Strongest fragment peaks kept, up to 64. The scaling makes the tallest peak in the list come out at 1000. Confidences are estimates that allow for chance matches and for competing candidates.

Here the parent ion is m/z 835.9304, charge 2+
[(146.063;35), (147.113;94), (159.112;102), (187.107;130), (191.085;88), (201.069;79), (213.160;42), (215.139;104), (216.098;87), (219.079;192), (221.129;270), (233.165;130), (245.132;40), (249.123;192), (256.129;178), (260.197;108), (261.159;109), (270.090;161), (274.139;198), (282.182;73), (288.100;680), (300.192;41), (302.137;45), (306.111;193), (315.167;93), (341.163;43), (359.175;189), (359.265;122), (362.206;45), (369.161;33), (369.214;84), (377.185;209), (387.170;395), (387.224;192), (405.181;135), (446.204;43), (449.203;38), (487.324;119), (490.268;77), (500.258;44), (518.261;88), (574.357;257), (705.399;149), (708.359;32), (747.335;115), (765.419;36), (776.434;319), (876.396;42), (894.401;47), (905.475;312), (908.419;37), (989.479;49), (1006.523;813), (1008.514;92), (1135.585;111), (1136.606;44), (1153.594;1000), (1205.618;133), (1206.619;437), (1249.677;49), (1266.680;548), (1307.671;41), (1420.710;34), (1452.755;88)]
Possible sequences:
1. MSSVLFTEAMSQVLK, probability 99%
Modified residues: none | Elemental formula: C73H123N17O23S2 | Calculated mass: 1669.8419 Da | Error: +2.6 ppm | Intensity explained: 81% | Precursor neutral mass: 1669.846 Da
Annotation: y(1) (147.11) | y(2) (260.20) | y(3) (359.27) | y(4) (487.32) | y(5) (574.36) | y(6) (705.40) | y(7) (776.43) | y(8) (905.48) | y(9) (1006.52) | y(10) (1153.59) | y(11) (1266.68) | b(2) (219.08) | b(3) (306.11) | b(4) (405.18) | b(5) (518.26) | y(10)-H2O (1135.59) | b(2)-H2O (201.07) | b(3)-H2O (288.10) | b(4)-H2O (387.17) | b(5)-H2O (500.26) | a(2) (191.09) | a(4) (377.19) | a(5) (490.27) | int. SV-CO (159.11) | int. SV (187.11) | int. VL (213.16) | int. SQ (216.10) | int. FT-CO (221.13) | int. LF-CO (233.17) | int. FT (249.12) | int. SSV-H2O (256.13) | int. LF (261.16) | int. SSV (274.14) | int. SVL-H2O (282.18) | int. SVL (300.19) | int. TEA (302.14) | int. SQV (315.17) | int. LFT (362.21) | int. SSVL (387.22) | int. MSQV (446.20) | int. FTEA (449.20)

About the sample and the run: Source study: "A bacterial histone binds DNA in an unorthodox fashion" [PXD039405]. The protease here was trypsin. Fragmentation: HCD.